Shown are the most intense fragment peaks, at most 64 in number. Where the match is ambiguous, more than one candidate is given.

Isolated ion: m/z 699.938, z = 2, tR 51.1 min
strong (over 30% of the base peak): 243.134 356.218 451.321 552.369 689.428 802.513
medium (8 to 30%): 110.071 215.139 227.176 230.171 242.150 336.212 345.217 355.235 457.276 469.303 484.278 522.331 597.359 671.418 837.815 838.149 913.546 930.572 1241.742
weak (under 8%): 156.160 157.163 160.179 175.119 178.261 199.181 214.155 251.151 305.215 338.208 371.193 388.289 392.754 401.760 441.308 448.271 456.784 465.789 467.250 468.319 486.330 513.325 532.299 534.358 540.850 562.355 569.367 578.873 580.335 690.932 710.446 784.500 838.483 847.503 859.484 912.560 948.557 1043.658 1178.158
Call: LEILQIHTK[TMTpro]
Conf.: very high
Cleavages seen: 7 of 8
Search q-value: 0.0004
Protein: Transitional endoplasmic reticulum ATPase (Vcp, Q01853)
Species: Mus musculus
Measured neutral mass: 1397.861 Da
Labelled peaks: 451.321 y1, 552.369 y2, 689.428 y3, 802.513 y4, 401.760 y4^2+, 930.572 y5, 465.789 y5^2+, 1043.658 y6, 522.331 y6^2+, 578.873 y7^2+, 243.134 b2, 356.218 b3, 469.303 b4, 597.359 b5, 710.446 b6, 847.503 b7, 948.557 b8, 534.358 y2-H2O, 671.418 y3-H2O, 784.500 y4-H2O, 392.754 y4-H2O^2+, 912.560 y5-H2O, 913.546 y5-NH3, 456.784 y5-H2O^2+, 457.276 y5-NH3^2+, 513.325 y6-H2O^2+, 338.208 b3-H2O, 580.335 b5-NH3, 215.139 a2, 441.308 a4, 569.367 a5, 690.932 prec-H2O^2+, 199.181 int(IL-CO), 214.155 int(LQ-CO), 227.176 int(IL), 242.150 int(LQ), 251.151 int(IH), 355.235 int(ILQ), 468.319 int(ILQI), 484.278 int(EILQ), 110.071 imm H, 305.215 tag ion

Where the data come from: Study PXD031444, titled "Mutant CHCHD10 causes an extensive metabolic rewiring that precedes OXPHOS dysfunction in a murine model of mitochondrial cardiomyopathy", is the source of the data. Source species: Mus musculus. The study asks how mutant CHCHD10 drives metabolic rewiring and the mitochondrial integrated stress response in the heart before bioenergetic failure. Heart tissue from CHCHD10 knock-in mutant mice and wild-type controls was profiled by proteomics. Recorded for this sample: material: heart. Protease used: trypsin. Fragmentation was carried out by HCD, with Orbitrap Fusion Lumos as the instrument.